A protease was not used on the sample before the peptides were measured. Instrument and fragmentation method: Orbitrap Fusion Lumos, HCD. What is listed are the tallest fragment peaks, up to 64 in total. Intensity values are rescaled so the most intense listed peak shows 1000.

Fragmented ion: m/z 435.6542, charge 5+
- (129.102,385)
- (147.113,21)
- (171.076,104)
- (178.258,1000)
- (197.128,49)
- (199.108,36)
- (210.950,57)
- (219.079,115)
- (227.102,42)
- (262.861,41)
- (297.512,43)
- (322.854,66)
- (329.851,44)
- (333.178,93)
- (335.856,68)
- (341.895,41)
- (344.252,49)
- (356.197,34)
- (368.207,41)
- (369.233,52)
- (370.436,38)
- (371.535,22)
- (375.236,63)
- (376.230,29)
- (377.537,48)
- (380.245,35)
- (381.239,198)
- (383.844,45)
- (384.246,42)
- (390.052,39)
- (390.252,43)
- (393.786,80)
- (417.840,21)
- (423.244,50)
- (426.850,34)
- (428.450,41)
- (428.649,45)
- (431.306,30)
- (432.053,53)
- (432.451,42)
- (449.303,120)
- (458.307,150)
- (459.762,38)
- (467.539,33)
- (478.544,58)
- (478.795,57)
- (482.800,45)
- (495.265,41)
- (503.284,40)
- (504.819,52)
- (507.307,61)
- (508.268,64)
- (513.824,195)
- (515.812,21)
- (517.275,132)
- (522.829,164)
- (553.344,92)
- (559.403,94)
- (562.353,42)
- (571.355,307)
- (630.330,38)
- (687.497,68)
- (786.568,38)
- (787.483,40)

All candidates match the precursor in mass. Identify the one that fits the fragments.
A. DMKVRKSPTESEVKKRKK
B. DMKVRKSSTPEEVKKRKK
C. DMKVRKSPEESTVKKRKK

Option B.

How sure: very strong
Annotation:
129.102 y1-18
147.113 y1
219.079 a2
262.861 y6^3
344.252 y5^2
377.537 b10^3
381.239 y9^3
393.786 y6^2
431.306 y3
432.053 precursor-18^5
449.303 y7-18^2
458.307 y7^2
508.268 b9-18^2
513.824 y8-18^2
517.275 b9^2
522.829 y8^2
559.403 y4
562.353 y9-18^2
571.355 y9^2
687.497 y5
786.568 y6